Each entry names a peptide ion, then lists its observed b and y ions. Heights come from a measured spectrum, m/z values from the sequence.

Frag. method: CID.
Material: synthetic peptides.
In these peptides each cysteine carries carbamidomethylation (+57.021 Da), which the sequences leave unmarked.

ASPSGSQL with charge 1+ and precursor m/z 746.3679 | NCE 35
404.21(10) (y4)|487.21(40) (b6)|588.30(999) (y6)|615.27(150) (b7)|
675.33(10) (y7)

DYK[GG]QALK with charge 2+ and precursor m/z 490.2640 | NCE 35
147.11(130) (y1)|260.20(180) (y2)|279.10(140) (b2)|331.23(230) (y3)|
351.22(250) (y5^2+)|432.75(689) (y6^2+)|459.29(659) (y4)|521.24(430) (b3)|
649.29(50) (b4)|701.43(999) (y5)|720.33(100) (b5)|833.42(390) (b6)

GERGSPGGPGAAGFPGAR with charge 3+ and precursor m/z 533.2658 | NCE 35
200.62(20) (y4^2+)|274.15(10) (y5^2+)|303.18(10) (y3)|338.18(20) (y7^2+)|
373.70(20) (y8^2+)|398.19(30) (b9^2+)|400.23(230) (y4)|426.70(90) (b10^2+)|
450.74(190) (y10^2+)|462.22(879) (b11^2+)|479.25(40) (y11^2+)|487.23(20) (b5)|
497.74(999) (b12^2+)|526.25(110) (b13^2+)|547.30(130) (y5)|556.29(40) (y13^2+)|
599.80(220) (y14^2+)|604.32(909) (y6)|641.30(20) (b7)|648.31(10) (b15^2+)|
675.36(430) (y7)|676.82(140) (b16^2+)|698.32(100) (b8)|706.36(10) (y16^2+)|
712.34(30) (b17^2+)|746.39(40) (y8)|803.42(20) (y9)|852.40(20) (b10)|
923.43(20) (b11)

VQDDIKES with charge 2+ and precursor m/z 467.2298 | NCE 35
228.13(370) (b2)|235.09(30) (y2)|343.16(80) (b3)|350.19(10) (b6^2+)|
363.19(120) (y3)|414.71(170) (b7^2+)|417.70(180) (y7^2+)|458.19(509) (b4)|
476.27(110) (y4)|571.27(130) (b5)|591.30(90) (y5)|699.37(50) (b6)|
706.33(999) (y6)|828.41(70) (b7)|834.38(50) (y7)

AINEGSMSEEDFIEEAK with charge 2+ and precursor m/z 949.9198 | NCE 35
299.17(50) (b3)|347.19(70) (y3)|428.21(70) (b4)|476.24(300) (y4)|
485.24(20) (b5)|555.25(40) (y9^2+)|572.27(50) (b6)|589.32(210) (y5)|
598.77(70) (y10^2+)|664.29(10) (y11^2+)|703.31(240) (b7)|707.81(60) (y12^2+)|
736.39(240) (y6)|790.34(230) (b8)|800.84(130) (y14^2+)|851.41(290) (y7)|
857.86(759) (y15^2+)|914.40(120) (y16^2+)|919.38(230) (b9)|980.46(400) (y8)|
1048.43(60) (b10)|1109.50(509) (y9)|1163.45(110) (b11)|1196.53(999) (y10)|
1310.52(220) (b12)|1327.57(430) (y11)|1414.60(260) (y12)|1423.60(290) (b13)|
1471.63(350) (y13)|1552.65(150) (b14)|1600.67(160) (y14)|1681.69(100) (b15)|
1714.71(40) (y15)|1752.73(80) (b16)

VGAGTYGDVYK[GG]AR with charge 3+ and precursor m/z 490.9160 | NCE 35
157.10(90) (b2)|175.12(60) (y1)|228.13(50) (b3)|244.65(30) (y3^2+)|
246.16(100) (y2)|285.16(10) (b4)|326.18(230) (y4^2+)|375.72(230) (y5^2+)|
386.20(40) (b5)|433.23(130) (y6^2+)|461.74(70) (y7^2+)|543.27(190) (y8^2+)|
549.27(40) (b6)|593.80(150) (y9^2+)|606.29(20) (b7)|613.30(150) (b11^2+)|
622.31(639) (y10^2+)|648.81(220) (b12^2+)|651.36(320) (y4)|657.83(999) (y11^2+)|
686.34(849) (y12^2+)|721.32(210) (b8)|750.43(30) (y5)|820.38(70) (b9)|
865.45(20) (y6)|922.47(30) (y7)|983.45(10) (b10)